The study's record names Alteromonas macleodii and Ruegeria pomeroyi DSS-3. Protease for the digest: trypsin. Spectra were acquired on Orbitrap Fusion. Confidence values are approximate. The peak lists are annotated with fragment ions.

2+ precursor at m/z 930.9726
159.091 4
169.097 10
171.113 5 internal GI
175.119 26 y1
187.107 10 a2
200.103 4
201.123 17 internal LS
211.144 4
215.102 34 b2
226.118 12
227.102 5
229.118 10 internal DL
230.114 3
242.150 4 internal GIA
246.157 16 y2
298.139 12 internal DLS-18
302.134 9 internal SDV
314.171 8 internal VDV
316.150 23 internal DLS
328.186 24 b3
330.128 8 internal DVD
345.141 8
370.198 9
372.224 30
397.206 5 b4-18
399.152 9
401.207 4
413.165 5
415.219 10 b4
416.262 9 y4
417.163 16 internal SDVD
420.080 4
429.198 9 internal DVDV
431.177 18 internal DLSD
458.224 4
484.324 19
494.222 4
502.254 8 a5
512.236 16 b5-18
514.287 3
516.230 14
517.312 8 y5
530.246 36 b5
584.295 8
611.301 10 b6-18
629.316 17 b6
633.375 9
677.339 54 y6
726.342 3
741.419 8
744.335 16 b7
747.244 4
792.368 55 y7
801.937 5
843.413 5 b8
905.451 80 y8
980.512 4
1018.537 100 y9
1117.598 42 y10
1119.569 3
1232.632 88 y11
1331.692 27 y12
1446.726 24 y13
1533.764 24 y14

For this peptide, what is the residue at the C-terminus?
Arginine [R].

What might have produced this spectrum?
VDLSDVDVLLDC[Carbamidomethyl]TGIAR
Probability correct: 0.99
Could also be: none